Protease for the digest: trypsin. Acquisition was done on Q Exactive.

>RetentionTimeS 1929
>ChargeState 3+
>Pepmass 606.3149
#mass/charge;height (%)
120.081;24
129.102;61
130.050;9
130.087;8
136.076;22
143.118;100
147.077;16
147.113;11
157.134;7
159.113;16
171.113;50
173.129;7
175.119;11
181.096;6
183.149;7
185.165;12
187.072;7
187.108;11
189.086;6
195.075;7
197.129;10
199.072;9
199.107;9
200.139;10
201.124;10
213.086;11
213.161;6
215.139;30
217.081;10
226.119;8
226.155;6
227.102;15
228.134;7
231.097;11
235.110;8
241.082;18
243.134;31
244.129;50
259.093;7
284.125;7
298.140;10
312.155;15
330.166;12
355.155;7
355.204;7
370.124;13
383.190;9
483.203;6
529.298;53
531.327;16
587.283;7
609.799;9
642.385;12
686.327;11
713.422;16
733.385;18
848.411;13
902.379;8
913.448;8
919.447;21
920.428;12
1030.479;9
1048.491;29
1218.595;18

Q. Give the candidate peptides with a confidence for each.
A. AVLESVGIEADSDRLDK
Confidence in the match: firm

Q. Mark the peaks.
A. 129.10 (y1-H2O); 130.09 (y1-NH3); 143.12 (a2); 147.11 (y1); 171.11 (b2); 244.13 (y2-H2O); 312.16 (internal-LES-H2O); 330.17 (internal-LES); 531.33 (y4); 609.80 (y11 2+); 733.39 (y6); 848.41 (y7); 919.45 (y8); 1030.48 (y9-H2O); 1048.49 (y9); 1218.60 (y11)